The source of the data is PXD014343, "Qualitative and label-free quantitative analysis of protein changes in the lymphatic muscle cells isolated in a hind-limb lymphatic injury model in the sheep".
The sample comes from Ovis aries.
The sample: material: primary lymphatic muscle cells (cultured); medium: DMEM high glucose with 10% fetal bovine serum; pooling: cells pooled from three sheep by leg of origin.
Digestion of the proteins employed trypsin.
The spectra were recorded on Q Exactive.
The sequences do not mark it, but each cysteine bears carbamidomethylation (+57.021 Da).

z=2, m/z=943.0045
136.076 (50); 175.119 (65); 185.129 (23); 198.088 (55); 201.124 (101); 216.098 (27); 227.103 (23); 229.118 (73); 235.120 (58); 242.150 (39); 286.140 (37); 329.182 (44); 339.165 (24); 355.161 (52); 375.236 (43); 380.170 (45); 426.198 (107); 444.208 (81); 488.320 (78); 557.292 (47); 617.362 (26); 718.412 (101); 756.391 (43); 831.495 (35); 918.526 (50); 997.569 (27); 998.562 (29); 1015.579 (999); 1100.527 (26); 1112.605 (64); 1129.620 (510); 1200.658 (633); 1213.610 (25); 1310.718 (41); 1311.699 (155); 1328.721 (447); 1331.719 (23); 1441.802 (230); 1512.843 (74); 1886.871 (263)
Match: DIGSALQANPSLTELSLR (confidence 0.99)
Mods: none
Elemental formula: C80H137N23O29
Error: -0.4 ppm
Measured neutral mass: 1883.994 Da
Identified fragments:
136.076 (50) <?>; 175.119 (65) <y_1>; 185.129 (23) <AL internal>; 198.088 (55) <GSA-H2O internal>; 201.124 (101) <a_2>; 216.098 (27) <GSA internal>; 227.103 (23) <?>; 229.118 (73) <b_2>; 235.120 (58) <?>; 242.150 (39) <LQ internal>; 286.140 (37) <b_3>; 329.182 (44) <IGSA internal>; 339.165 (24) <?>; 355.161 (52) <b_4-H2O>; 375.236 (43) <y_3>; 380.170 (45) <?>; 426.198 (107) <b_5-H2O>; 444.208 (81) <b_5>; 488.320 (78) <y_4>; 557.292 (47) <b_6>; 617.362 (26) <y_5>; 718.412 (101) <y_6>; 756.391 (43) <b_8>; 831.495 (35) <y_7>; 918.526 (50) <y_8>; 997.569 (27) <y_9-H2O>; 998.562 (29) <?>; 1015.579 (999) <y_9>; 1100.527 (26) <?>; 1112.605 (64) <y_10-NH3>; 1129.620 (510) <y_10>; 1200.658 (633) <y_11>; 1213.610 (25) <?>; 1310.718 (41) <y_12-H2O>; 1311.699 (155) <y_12-NH3>; 1328.721 (447) <y_12>; 1331.719 (23) <?>; 1441.802 (230) <y_13>; 1512.843 (74) <y_14>; 1886.871 (263) <?>